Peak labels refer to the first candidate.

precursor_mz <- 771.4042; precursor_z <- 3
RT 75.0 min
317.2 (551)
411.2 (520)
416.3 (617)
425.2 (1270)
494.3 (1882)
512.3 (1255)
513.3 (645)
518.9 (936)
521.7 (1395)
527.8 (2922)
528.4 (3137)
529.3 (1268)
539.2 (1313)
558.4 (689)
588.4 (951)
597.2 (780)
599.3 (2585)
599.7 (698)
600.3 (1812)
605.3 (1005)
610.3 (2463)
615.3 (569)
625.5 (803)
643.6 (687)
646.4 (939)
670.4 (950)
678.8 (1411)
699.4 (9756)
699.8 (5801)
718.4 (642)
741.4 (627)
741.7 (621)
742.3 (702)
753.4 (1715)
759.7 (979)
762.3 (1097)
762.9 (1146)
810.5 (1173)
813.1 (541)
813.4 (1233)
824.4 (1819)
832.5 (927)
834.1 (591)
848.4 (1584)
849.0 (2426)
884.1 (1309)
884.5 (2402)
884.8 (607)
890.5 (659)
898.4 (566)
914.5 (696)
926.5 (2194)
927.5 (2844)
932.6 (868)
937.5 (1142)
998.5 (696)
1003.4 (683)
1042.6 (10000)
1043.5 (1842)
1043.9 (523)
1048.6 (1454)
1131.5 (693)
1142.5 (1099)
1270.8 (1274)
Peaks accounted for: {"y3+": 317.2, "y6+": 588.4, "y8+": 832.5, "y10+": 1042.6, "y16++": 834.1, "y18++": 898.4, "y18+++": 599.3, "y19++": 926.5, "y21++": 1048.6, "y21+++": 699.4, "b7+": 646.4, "b12+": 1142.5, "b13+": 1270.8, "b20++": 998.5, "y9-H2O+": 927.5, "b11-H2O++": 512.3, "b11++ or y10++": 521.7, "y10+ isotope": 1043.5}
Rank 1: TDPFGGAKPVATKPIEDGVDGLK (high)
Mods: none
Chemical formula: C103H166N26O34
Calculated mass: 2311.2060 Da
Bonds covered: 9 of 22
Protein's organism: Prymnesium parvum
Neutral mass: 2311.191 Da
Stretches of unproven order: T1-D2, P3-F4, G6-A7, K8-T12, P14-I15, E16-D17, G18-D20, G21-K23

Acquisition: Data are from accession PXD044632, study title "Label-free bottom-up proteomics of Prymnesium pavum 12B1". The sample was sourced from Prymnesium parvum. Conditions of this sample: strain: 12B1; material: lyophilized cell pellet; extract: tryptic peptides (urea/SDS lysate). Enzyme: trypsin. Fragmentation was carried out by CID, with Orbitrap Fusion as the instrument. MS2 resolution: low (0.5 m/z tolerance).